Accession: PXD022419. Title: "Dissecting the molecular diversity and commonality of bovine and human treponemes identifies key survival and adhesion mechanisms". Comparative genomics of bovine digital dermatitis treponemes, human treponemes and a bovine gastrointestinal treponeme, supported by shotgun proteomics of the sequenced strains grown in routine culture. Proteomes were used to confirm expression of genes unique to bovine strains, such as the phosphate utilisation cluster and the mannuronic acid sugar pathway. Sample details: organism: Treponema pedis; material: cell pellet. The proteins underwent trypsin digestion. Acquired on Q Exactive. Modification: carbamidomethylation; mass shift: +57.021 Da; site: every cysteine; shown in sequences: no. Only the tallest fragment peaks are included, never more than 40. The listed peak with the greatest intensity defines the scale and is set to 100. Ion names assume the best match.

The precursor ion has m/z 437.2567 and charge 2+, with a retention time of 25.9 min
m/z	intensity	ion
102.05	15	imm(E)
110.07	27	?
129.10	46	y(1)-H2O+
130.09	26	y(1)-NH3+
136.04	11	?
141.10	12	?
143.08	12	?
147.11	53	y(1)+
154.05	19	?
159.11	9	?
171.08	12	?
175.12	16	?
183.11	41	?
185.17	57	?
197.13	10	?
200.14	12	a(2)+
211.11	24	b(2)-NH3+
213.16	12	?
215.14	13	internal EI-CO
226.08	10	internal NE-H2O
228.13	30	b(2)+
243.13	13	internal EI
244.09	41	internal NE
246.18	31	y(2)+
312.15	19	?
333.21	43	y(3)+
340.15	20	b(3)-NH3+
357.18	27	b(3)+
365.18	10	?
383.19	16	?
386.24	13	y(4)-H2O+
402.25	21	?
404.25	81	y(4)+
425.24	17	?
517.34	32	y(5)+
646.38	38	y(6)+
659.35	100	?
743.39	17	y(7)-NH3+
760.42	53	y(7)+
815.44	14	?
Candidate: LNEIASVK, confident, 99%
Mods: none; Molecular formula: C38H68N10O13; Calculated monoisotopic mass: 872.4967 Da; Error: +2.4 ppm; Share of listed intensity explained: 59%; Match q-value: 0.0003; Measured neutral mass: 872.499 Da; Order not shown by the fragments: none